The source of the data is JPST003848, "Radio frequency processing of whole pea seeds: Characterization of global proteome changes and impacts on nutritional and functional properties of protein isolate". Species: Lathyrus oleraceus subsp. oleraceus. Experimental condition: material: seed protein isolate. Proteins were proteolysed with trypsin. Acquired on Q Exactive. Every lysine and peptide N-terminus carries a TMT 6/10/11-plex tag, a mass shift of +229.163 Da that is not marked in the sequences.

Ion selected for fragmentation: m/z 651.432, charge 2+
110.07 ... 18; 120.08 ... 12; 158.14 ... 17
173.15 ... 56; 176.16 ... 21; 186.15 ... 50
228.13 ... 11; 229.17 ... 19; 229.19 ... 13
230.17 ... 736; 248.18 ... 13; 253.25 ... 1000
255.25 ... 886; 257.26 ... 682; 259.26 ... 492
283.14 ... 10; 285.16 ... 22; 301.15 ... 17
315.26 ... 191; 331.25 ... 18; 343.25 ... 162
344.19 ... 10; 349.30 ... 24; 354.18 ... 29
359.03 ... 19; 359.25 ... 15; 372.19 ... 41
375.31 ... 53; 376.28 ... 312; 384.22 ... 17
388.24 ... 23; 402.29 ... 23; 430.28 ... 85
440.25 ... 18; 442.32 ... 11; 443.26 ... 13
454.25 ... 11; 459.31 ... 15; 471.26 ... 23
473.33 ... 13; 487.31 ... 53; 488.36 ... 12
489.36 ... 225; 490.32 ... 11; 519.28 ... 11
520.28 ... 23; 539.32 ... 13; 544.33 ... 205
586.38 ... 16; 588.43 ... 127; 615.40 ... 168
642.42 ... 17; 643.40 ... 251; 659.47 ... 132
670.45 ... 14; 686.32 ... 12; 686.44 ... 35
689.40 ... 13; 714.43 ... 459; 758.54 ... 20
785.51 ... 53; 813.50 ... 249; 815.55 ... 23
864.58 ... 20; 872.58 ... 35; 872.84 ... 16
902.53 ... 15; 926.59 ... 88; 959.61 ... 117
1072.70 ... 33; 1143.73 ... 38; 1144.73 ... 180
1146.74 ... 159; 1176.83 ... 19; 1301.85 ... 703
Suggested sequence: LSGGVAVLK
Match confidence: leaning, 70%
Next best: LSGGVAVIK - doubtful, 30%
Leucine and isoleucine cannot be told apart here.
Fragment matches (best match):
* 376.28 = y1
* 489.36 = y2
* 588.43 = y3
* 659.47 = y4
* 758.54 = y5
* 815.55 = y6
* 872.58 = y7
* 959.61 = y8
* 343.25 = b1
* 430.28 = b2
* 487.31 = b3
* 544.33 = b4
* 643.40 = b5
* 714.43 = b6
* 813.50 = b7
* 926.59 = b8
* 359.25 = y1-NH3
* 315.26 = a1
* 402.29 = a2
* 459.31 = a3
* 615.40 = a5
* 686.44 = a6
* 785.51 = a7
* 642.42 = p-H2O^2
* 1301.85 = p
* 228.13 = int(GVA)
* 285.16 = int(GGVA)
* 301.15 = int(SGGV)
* 230.17 = intact tag